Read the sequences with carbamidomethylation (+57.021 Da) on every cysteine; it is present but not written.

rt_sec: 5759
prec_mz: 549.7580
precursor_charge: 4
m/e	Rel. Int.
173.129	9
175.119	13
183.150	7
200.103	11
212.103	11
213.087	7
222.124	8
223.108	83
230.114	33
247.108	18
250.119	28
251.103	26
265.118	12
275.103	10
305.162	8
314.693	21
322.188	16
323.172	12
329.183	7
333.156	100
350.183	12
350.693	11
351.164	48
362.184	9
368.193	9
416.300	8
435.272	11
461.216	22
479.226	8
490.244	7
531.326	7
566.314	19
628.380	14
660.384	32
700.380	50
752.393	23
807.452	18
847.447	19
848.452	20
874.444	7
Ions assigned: 175.119 is y(1)+ +R; 416.300 is y(3)+ +LK; 531.326 is y(4)+ +D; 628.380 is y(5)+ +P; 314.693 is y(5)++; 213.087 is b(2)-H2O+
Top hit: ETMSYLWHEFEDPDLKR (0.90)
Mods: none
Monoisotopic mass: 2194.9994 Da
Mass error: +1.6 ppm
Backbone bonds with an ion: 4 of 16
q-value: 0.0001
Source protein: Angiotensin-converting enzyme (B9X255)
Residues: 89-105
Organism: Bombyx mori

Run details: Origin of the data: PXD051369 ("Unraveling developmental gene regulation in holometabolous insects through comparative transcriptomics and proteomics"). Sampled organism(s): Bombyx mori. Conditions of this sample: material: whole animal; time: egg, freshly laid (white); stage: egg. Protease: trypsin. MS2 spectra: HCD, acquired on Orbitrap Exploris 480.